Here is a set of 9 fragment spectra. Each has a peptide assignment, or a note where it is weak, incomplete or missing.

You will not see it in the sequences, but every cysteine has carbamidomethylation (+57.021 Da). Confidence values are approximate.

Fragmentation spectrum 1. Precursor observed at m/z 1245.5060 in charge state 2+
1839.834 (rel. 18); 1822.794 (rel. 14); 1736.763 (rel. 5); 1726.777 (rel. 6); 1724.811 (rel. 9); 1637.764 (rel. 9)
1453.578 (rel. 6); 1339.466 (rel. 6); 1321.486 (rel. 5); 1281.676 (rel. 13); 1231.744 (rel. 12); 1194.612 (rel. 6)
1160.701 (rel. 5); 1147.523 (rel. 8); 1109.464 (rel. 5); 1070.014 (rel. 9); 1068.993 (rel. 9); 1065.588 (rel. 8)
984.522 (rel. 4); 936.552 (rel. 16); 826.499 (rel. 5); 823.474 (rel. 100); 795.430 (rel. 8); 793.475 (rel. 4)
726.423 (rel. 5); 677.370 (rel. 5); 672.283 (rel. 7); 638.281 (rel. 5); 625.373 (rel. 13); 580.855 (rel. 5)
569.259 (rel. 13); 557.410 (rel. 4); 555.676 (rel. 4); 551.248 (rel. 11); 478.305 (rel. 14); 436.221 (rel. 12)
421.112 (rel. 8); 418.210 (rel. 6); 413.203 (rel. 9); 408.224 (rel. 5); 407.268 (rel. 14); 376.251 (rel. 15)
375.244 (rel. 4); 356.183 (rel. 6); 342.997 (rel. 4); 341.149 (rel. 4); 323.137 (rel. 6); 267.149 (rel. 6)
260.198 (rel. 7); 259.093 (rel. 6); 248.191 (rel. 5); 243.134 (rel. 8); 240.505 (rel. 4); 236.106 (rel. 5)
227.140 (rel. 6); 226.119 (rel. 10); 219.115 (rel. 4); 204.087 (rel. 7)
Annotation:
| m/z | ion |
|---|---|
| 260.198 | y2 |
| 407.268 | y3 |
| 478.305 | y4 |
| 625.373 | y5 |
| 726.423 | y6 |
| 823.474 | y7 |
| 936.552 | y8 |
| 1065.588 | y9 |
| 1281.676 | y11 |
| 1822.794 | y16 |
| 1637.764 | y15-H3PO4 |
| 1724.811 | y16-H3PO4 |
| 1839.834 | y17-H3PO4 |
| 1068.993 | y20-H3PO4^2 |
| 341.149 | b4-H3PO4 |
| 421.112 | b4-H2O |
| 569.259 | b6-H3PO4 |
| 219.115 | int(FA) |
| 243.134 | int(EL) |
| 259.093 | int(EE) |
| 413.203 | int(PSLD) |
| 677.370 | int(PTFAFL) |
What it could be: {"SS(+79.97)PSLDSGDS(+79.97)DSEELPTFAFLK at M+1": 0.70, "SS(+79.97)PSLDS(+79.97)GDSDSEELPTFAFLK at M+1": 0.15, "S(+79.97)SPSLDSGDS(+79.97)DSEELPTFAFLK at M+1": 0.05}

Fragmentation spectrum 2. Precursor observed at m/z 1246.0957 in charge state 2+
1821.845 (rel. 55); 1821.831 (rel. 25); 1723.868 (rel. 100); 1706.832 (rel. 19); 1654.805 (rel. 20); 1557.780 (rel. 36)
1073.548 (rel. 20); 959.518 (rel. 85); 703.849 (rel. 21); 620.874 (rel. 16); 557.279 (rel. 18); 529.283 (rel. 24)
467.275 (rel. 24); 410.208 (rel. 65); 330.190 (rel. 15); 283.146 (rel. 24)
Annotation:
| m/z | ion |
|---|---|
| 467.275 | y4 |
| 959.518 | y8 |
| 1073.548 | y9 |
| 1557.780 | y14 |
| 1821.831 | y16 |
| 410.208 | b3 |
| 557.279 | b4 |
| 1723.868 | y16-H3PO4 |
| 529.283 | a4 |
What it could be: {"FVYFLPS(+79.97)PVNSSNPFFTSQTK(+4.03)": 0.90}
Elemental formula: C115H160[2H]4N25O35P

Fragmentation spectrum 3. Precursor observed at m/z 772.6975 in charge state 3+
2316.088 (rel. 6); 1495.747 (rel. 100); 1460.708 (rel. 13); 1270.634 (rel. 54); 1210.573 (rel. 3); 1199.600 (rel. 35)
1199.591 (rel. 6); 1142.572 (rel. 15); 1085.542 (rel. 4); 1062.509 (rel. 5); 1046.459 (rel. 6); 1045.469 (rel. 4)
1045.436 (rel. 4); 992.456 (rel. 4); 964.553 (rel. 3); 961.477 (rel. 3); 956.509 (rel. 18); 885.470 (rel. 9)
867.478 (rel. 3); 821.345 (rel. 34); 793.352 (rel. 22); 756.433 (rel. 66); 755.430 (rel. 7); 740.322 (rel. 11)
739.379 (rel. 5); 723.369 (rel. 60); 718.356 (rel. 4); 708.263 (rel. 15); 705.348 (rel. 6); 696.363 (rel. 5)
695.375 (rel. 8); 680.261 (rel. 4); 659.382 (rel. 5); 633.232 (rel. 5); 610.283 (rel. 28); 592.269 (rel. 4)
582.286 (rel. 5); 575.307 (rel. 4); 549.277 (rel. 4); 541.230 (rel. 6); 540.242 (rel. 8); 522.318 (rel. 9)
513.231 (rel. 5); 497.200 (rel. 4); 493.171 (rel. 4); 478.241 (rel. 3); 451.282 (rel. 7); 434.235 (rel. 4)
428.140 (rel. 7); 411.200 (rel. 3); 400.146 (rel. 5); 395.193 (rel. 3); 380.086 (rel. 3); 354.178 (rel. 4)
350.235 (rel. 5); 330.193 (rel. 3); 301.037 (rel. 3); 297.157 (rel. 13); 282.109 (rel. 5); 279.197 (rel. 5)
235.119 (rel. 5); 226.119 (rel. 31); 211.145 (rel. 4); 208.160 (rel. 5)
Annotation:
| m/z | ion |
|---|---|
| 208.160 | y2 |
| 279.197 | y3 |
| 350.235 | y4 |
| 451.282 | y5 |
| 522.318 | y6 |
| 659.382 | y7 |
| 330.193 | y7^2 |
| 756.433 | y8 |
| 885.470 | y9 |
| 956.509 | y10 |
| 1085.542 | y11 |
| 1142.572 | y12 |
| 1199.591 | y13 |
| 1270.634 | y14 |
| 1495.747 | y16 |
| 211.145 | b2 |
| 493.171 | b4 |
| 708.263 | b7 |
| 821.345 | b8 |
| 1046.459 | b10 |
| 434.235 | y9-H2O^2 |
| 739.379 | y16-H2O^2 |
| 395.193 | b4-H3PO4 |
| 633.232 | b6-H2O |
| 610.283 | b7-H3PO4 |
| 723.369 | b8-H3PO4 |
| 793.352 | a8 |
| 2316.088 | prec |
| 226.119 | int(PQ) |
| 235.119 | int(PH) |
| 297.157 | int(PQA) |
| 354.178 | int(PQAG) |
| 380.086 | int(PS(+79.97)D) |
| 411.200 | int(PQAGG) |
| 478.241 | int(PHATA) |
| 540.242 | int(PQAGGE) |
| 549.277 | int(PHATAA) |
What it could be: {"LPS(+79.97)DSAGIPQAGGEAEPHATAAGK(+4.03)": 0.95}
Elemental formula: C94H147[2H]4N28O38P

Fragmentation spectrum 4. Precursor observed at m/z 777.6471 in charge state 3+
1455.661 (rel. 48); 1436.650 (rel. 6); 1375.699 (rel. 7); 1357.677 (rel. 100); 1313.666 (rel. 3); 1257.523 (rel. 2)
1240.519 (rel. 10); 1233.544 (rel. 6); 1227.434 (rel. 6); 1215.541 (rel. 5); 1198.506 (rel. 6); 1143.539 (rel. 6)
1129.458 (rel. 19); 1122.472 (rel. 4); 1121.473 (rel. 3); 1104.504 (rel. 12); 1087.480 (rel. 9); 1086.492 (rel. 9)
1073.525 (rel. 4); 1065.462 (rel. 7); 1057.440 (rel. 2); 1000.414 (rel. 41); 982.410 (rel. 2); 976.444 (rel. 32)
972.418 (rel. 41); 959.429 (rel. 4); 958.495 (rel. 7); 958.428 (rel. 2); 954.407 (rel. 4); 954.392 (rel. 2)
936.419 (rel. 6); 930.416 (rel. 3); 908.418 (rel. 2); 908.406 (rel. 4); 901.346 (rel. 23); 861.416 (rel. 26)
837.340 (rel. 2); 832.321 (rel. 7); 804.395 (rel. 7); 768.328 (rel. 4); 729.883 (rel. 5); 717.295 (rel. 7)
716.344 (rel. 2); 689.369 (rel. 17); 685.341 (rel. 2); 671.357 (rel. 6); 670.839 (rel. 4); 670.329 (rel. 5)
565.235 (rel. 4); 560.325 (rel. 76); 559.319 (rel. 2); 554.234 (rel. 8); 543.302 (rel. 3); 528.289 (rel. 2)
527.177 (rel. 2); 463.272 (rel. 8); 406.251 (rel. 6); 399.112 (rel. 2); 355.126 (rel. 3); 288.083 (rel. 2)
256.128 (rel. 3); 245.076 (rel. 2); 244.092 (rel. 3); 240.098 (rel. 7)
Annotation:
| m/z | ion |
|---|---|
| 406.251 | y3 |
| 463.272 | y4 |
| 560.325 | y5 |
| 689.369 | y6 |
| 804.395 | y7 |
| 861.416 | y8 |
| 976.444 | y9 |
| 1104.504 | y10 |
| 1233.544 | y11 |
| 554.234 | b4 |
| 717.295 | b5 |
| 832.321 | b6 |
| 1227.434 | b9 |
| 543.302 | y5-NH3 |
| 671.357 | y6-H2O |
| 958.428 | y9-H2O |
| 1086.492 | y10-H2O |
| 1087.480 | y10-NH3 |
| 1215.541 | y11-H2O |
| 768.328 | b6-CH4SO |
| 901.346 | b7-H3PO4 |
| 1000.414 | b8-H3PO4 |
| 1129.458 | b9-H3PO4 |
| 565.235 | b9-H3PO4^2 |
| 1257.523 | b10-H3PO4 |
| 244.092 | int(QD) |
| 245.076 | int(ED) |
| 288.083 | int(DGD) |
What it could be: {"M(+15.99)R(+6.02)EDYDS(+79.97)VEQDGDEPGPQR(+6.02)": 0.99}
Elemental formula: C77[13C]12H136N27O42PS

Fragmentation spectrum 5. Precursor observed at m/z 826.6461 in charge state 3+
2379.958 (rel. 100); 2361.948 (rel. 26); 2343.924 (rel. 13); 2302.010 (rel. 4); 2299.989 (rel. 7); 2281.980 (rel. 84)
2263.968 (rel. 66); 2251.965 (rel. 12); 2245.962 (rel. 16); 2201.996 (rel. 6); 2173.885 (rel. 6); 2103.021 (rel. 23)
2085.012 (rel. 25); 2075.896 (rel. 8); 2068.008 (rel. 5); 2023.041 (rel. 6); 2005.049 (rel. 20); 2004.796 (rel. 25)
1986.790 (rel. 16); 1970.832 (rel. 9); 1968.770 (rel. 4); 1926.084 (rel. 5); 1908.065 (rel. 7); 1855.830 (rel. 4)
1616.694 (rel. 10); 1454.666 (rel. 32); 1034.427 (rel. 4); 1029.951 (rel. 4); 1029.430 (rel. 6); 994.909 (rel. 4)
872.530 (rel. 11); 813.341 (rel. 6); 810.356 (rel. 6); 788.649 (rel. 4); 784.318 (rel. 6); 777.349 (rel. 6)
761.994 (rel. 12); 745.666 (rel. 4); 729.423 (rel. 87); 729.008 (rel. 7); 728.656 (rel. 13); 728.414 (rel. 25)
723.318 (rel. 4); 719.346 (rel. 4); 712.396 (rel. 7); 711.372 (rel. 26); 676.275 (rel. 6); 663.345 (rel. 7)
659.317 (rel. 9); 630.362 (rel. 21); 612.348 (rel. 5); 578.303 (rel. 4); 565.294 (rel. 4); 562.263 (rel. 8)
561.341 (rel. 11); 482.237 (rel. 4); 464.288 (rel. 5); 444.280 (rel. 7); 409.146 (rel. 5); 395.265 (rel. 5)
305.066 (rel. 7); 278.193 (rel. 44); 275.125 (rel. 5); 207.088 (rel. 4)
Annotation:
| m/z | ion |
|---|---|
| 278.193 | y2 |
| 676.275 | y6 |
| 813.341 | y7 |
| 2173.885 | y21 |
| 305.066 | b2 |
| 578.303 | y6-H3PO4 |
| 1616.694 | y16-H3PO4 |
| 2075.896 | y21-H3PO4 |
| 207.088 | b2-H3PO4 |
| 409.146 | b4-H3PO4 |
| 723.318 | b8-H3PO4 |
| 1034.427 | b11-H3PO4 |
| 784.318 | b16-H3PO4^2 |
What it could be: {"S(+79.97)HSDASVGSHSSTESEHGSSS(+79.97)PR(+6.02)": 0.80, "anything else": 0.20}

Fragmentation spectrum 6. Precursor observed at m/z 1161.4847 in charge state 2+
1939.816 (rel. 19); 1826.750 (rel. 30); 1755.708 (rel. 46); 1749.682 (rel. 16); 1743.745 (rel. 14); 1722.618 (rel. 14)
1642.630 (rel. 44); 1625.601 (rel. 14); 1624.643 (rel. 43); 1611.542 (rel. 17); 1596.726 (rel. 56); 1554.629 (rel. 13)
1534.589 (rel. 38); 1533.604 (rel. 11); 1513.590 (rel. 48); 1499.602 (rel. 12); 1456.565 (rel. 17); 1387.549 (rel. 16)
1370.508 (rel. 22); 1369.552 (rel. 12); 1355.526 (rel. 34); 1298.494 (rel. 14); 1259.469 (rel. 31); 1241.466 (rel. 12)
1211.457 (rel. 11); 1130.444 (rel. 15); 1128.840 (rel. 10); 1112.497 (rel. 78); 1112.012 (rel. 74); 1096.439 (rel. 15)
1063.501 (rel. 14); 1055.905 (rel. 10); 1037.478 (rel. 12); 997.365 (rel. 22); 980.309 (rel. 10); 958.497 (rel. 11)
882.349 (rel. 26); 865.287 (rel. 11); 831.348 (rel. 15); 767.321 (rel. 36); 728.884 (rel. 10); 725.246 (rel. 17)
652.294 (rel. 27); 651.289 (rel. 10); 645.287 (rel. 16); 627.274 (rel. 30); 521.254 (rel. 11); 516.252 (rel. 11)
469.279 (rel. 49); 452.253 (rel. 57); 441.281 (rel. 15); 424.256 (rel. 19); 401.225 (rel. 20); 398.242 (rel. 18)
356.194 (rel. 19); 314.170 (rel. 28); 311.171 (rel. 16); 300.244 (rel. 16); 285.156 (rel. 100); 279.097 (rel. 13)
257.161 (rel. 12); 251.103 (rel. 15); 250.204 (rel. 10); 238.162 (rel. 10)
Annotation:
| m/z | ion |
|---|---|
| 865.287 | y7 |
| 980.309 | y8 |
| 1611.542 | y15 |
| 285.156 | b3 |
| 398.242 | b4 |
| 469.279 | b5 |
| 521.254 | y5-H3PO4 |
| 652.294 | y6-H3PO4 |
| 767.321 | y7-H3PO4 |
| 882.349 | y8-H3PO4 |
| 997.365 | y9-H3PO4 |
| 1096.439 | y10-H3PO4 |
| 1211.457 | y11-H3PO4 |
| 1298.494 | y12-H3PO4 |
| 1355.526 | y13-H3PO4 |
| 1456.565 | y14-H3PO4 |
| 1513.590 | y15-H3PO4 |
| 1642.630 | y16-H3PO4 |
| 1722.618 | y16-H2O |
| 1755.708 | y17-H3PO4 |
| 1826.750 | y18-H3PO4 |
| 1939.816 | y19-H3PO4 |
| 452.253 | b5-NH3 |
| 257.161 | a3 |
| 441.281 | a5 |
| 1112.497 | prec-H3PO4^2 |
| 314.170 | int(AIE) |
What it could be: {"NGILAIEGTGSDVDDDMS(+79.97)GDEK(+4.03)": 0.99}
Elemental formula: C89H141[2H]4N24O44PS

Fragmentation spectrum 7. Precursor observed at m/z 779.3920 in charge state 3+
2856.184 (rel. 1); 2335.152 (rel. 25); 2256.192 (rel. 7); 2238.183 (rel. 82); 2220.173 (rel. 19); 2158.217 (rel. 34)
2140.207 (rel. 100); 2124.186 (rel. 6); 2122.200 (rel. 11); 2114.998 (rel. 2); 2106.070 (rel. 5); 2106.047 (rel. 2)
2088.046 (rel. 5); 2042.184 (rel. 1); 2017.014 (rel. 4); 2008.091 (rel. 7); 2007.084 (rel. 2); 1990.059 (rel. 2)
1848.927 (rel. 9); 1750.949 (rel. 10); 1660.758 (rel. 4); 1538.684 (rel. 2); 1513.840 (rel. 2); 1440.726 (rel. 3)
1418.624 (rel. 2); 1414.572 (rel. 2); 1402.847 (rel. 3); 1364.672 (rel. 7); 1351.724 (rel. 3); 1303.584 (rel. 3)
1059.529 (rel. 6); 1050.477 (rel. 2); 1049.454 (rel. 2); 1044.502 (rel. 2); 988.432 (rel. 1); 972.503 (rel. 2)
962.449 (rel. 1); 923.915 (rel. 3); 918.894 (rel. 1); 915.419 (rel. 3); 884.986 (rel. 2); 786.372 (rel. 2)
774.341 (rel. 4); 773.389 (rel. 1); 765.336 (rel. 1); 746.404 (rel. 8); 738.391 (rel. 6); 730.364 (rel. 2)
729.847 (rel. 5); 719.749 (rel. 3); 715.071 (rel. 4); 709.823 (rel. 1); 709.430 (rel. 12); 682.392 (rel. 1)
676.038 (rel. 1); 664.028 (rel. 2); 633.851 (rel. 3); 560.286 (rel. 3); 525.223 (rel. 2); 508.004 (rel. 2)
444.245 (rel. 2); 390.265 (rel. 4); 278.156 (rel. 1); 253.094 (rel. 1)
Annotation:
| m/z | ion |
|---|---|
| 390.265 | y4 |
| 444.245 | y8^2 |
| 278.156 | b2 |
| 738.391 | b6 |
| 2114.998 | b18 |
| 1351.724 | b12-H3PO4 |
| 1513.840 | b13-H3PO4 |
| 1848.927 | b16-H3PO4 |
| 2017.014 | b18-H3PO4 |
| 2088.046 | b19-H3PO4 |
| 773.389 | prec-H2O^3 |
What it could be: {"R(+6.02)DLAFEVPER(+6.02)GS(+79.97)R(+6.02)PAS(+79.97)PAAK(+4.03)": 0.90}
Elemental formula: C75[13C]18H150[2H]4N30O35P2

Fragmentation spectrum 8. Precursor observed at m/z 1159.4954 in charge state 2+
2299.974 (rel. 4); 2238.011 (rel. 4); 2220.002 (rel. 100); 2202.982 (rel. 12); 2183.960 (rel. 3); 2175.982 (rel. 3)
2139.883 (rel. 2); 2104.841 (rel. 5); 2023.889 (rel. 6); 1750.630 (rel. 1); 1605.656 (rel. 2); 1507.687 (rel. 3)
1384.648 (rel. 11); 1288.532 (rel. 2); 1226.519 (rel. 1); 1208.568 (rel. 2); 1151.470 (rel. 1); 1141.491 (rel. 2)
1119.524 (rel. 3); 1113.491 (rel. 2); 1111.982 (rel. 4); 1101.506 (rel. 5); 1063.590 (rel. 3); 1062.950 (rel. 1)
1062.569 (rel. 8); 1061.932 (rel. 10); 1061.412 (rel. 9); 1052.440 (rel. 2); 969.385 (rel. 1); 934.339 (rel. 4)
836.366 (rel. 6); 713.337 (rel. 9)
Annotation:
| m/z | ion |
|---|---|
| 713.337 | y6 |
| 1113.491 | y10 |
| 1384.648 | y13 |
| 934.339 | b7 |
| 1605.656 | b14 |
| 836.366 | b7-H3PO4 |
| 1208.568 | b11-H3PO4 |
| 1288.532 | b11-H2O |
| 1507.687 | b14-H3PO4 |
What it could be: {"R(+6.02)SS(+79.97)ECLDGTLTPSDGQSMER(+6.02)": 0.30, "R(+6.02)S(+79.97)SECLDGTLTPSDGQSMER(+6.02)": 0.30, "anything else": 0.40}

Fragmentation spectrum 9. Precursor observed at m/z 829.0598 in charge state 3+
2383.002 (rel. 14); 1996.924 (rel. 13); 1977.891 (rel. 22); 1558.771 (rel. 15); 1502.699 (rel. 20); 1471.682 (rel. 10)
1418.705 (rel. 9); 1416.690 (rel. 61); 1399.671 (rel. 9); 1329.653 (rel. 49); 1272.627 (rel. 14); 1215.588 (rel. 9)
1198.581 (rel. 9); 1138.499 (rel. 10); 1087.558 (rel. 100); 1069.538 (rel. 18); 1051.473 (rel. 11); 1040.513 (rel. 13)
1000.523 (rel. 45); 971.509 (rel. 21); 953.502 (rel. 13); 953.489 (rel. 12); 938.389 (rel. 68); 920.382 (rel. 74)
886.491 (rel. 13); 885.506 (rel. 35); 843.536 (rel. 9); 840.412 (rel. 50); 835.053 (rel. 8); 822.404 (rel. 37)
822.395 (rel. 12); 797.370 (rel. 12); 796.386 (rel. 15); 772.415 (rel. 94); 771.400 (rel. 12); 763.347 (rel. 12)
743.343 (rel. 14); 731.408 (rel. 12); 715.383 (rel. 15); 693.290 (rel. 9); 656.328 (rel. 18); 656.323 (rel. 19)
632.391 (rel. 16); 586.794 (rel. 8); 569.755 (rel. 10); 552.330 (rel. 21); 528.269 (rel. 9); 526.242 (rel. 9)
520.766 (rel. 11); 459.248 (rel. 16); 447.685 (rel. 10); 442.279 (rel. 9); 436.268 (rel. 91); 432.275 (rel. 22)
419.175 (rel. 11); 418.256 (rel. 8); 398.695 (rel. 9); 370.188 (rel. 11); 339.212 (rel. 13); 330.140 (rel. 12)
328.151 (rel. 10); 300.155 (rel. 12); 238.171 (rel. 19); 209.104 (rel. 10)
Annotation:
| m/z | ion |
|---|---|
| 238.171 | y2 |
| 552.330 | y5 |
| 715.383 | y6 |
| 772.415 | y7 |
| 885.506 | y8 |
| 1000.523 | y9 |
| 1087.558 | y10 |
| 1272.627 | y12 |
| 1329.653 | y13 |
| 1416.690 | y14 |
| 209.104 | b2 |
| 459.248 | b4 |
| 1069.538 | y10-H2O |
| 1198.581 | y11-NH3 |
| 1399.671 | y14-NH3 |
| 328.151 | b3-H2O |
| 528.269 | b5-H3PO4 |
| 656.328 | b6-H3PO4 |
| 419.175 | b7-H2O^2 |
| 938.389 | b8-H2O |
| 971.509 | b9-H3PO4 |
| 1051.473 | b9-H2O |
| 526.242 | b9-H2O^2 |
| 1138.499 | b10-H2O |
| 569.755 | b10-H2O^2 |
| 586.794 | b12-H3PO4^2 |
| 1502.699 | b15-H3PO4 |
| 330.140 | int(SGGQ) |
What it could be: {"HAHLS(+79.97)QTTLSGGQSDLGYNSLSK(+4.03)": 0.85, "HAHLSQT(+79.97)TLSGGQSDLGYNSLSK(+4.03)": 0.15}
Elemental formula: C101H158[2H]4N31O40P

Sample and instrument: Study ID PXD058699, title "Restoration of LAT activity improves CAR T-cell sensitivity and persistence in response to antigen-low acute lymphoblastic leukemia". The sample was obtained from Homo sapiens. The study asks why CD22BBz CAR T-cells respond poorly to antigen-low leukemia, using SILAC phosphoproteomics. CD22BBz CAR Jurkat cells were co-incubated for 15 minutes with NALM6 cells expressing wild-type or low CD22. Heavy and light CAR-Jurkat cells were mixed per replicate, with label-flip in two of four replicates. The proteins underwent trypsin digestion. Acquired on Q Exactive HF-X. These are deconvoluted peaks, so an ion of higher charge, the precursor included, can appear at its 1+ m/z.